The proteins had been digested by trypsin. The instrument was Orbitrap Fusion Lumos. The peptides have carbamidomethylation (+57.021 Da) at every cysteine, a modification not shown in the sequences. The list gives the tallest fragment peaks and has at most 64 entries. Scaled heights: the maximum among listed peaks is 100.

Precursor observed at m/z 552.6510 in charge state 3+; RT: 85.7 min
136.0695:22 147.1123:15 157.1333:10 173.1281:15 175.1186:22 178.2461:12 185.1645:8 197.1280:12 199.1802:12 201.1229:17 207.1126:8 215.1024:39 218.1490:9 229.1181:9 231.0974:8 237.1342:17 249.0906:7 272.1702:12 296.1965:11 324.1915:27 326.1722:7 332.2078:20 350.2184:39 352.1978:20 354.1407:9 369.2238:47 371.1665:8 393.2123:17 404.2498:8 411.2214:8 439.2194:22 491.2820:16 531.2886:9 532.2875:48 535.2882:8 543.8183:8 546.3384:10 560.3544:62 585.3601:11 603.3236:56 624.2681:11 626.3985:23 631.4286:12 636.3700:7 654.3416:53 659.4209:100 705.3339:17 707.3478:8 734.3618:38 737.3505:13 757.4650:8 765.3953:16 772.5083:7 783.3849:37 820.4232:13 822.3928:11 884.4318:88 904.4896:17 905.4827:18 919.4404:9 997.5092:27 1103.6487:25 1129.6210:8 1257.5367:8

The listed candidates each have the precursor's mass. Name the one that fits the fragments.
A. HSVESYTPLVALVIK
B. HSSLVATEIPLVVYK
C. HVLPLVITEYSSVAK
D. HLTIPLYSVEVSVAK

Result: C, HVLPLVITEYSSVAK.

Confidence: 99%
Assigned peaks:
| m/z | ion |
|---|---|
| 147.11 | y1 +K |
| 218.15 | y2 +A |
| 404.25 | y4 +SV |
| 491.28 | y5 +S |
| 654.34 | y6 +Y |
| 783.38 | y7 +E |
| 884.43 | y8 +T |
| 997.51 | y9 +I |
| 237.13 | b2 +HV |
| 350.22 | b3 +L |
| 560.35 | b5 +PL |
| 659.42 | b6 +V |
| 772.51 | b7 +I |
| 201.12 | y2-17 |
| 332.21 | b3-18 |
| 631.43 | a6 |
Probable second peptide in the scan: TM(+15.99)VEFLGQMAYPPR/3 at m/z 552.60, with y1 175.12, b2 249.09, y2 272.17, y3 369.22, y4 532.29, y5 603.32, b5 624.27, y6 734.36, b6 737.35, y8 919.44